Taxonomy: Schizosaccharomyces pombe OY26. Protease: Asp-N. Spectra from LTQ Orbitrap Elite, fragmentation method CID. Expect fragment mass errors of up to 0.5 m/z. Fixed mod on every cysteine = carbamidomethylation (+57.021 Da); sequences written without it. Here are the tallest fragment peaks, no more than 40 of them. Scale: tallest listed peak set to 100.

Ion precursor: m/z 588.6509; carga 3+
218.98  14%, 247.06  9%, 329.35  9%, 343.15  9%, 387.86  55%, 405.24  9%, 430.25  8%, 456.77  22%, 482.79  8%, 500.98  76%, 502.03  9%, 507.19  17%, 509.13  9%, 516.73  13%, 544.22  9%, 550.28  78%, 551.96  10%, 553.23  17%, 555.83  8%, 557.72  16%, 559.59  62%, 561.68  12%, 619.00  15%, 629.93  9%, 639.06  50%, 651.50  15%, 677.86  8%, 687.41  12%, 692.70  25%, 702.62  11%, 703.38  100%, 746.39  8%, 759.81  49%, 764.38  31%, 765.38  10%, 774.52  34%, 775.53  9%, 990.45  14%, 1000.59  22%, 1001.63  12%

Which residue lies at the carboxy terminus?
The residue is alanine (A).

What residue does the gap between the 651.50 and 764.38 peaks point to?
The distance between the peaks is 112.88, which fits the residue mass of leucine or isoleucine (L/I), 113.08.

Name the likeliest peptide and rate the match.
DMIKYIPESKERALA - 99%

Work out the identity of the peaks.
y4 = 430.25, y5 = 559.59, y6 = 687.41, y7 = 774.52, y7 2+ = 387.86, y9 = 1000.59, y9 2+ = 500.98, y10 2+ = 557.72, y11 2+ = 639.06, y12 2+ = 703.38, y13 2+ = 759.81, b2 = 247.06, b5 = 651.50, b6 = 764.38, b8 = 990.45, y11-H2O 2+ = 629.93, a2 = 218.98, b6 isotope = 765.38, y7 isotope = 775.53, y9 isotope = 1001.63

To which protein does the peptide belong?
Probable coatomer subunit gamma (sec21, P87140), residues 443 to 457.